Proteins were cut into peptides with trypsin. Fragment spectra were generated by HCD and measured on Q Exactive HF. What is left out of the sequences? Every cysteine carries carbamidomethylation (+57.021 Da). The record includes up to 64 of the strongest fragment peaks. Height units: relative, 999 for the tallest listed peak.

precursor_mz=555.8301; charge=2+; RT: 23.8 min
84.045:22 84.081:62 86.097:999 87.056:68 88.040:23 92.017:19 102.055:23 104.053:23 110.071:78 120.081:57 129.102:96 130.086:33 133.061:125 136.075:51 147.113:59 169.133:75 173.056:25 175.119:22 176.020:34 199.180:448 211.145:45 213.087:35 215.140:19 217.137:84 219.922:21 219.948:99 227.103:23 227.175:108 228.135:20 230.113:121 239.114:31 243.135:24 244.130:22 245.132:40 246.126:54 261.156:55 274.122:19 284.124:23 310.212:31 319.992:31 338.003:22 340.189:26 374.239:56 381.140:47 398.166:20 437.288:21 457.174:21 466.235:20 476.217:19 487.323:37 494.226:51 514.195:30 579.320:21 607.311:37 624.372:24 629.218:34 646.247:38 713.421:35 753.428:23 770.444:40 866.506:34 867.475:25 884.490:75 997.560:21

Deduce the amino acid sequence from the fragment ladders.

The precursor has m/z 555.8301 and charge 2+, which gives a neutral mass of 1109.646 Da.

The y-ion series, read from the C-terminus, with a start of 19.018 (water plus a proton):
y1 147.113: +128.095 = K
y2 261.156: +114.043 = N
y3 374.239: +113.083 = L/I
y4 487.323: +113.084 = L/I
y6 713.421: +226.098 = tentatively E + P, order unknown
y7 770.444: +57.023 = G
y8 884.490: +114.046 = N
y9 997.560: +113.070 = L/I
Final y -> MH+: 113.09 = L/I

Sequence with mass gaps: LLNG(226.098 Da)LLNK. L stands for leucine or isoleucine, which have the same mass.

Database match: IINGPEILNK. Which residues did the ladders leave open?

The gap of 226.098 is PE, calculated 226.095.
The peptide's calculated mass is 1109.644 Da.

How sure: 99%
Assignments: 84.045: immonium E-H2O; 84.081: immonium K-NH3; 86.097: immonium L/I; 87.056: immonium N; 102.055: immonium E; 129.102: y1-H2O; 130.086: y1-NH3; 147.113: y1; 199.180: a2; 215.140: int. EI-CO; 227.103: int. PE; 227.175: b2; 228.135: int. IN; 243.135: int. EI; 244.130: y2-NH3; 261.156: y2; 284.124: int. GPE; 340.189: int. PEI; 374.239: y3; 398.166: int. NGPE; 487.323: y4; 607.311: b6-NH3; 713.421: y6; 770.444: y7; 884.490: y8; 997.560: y9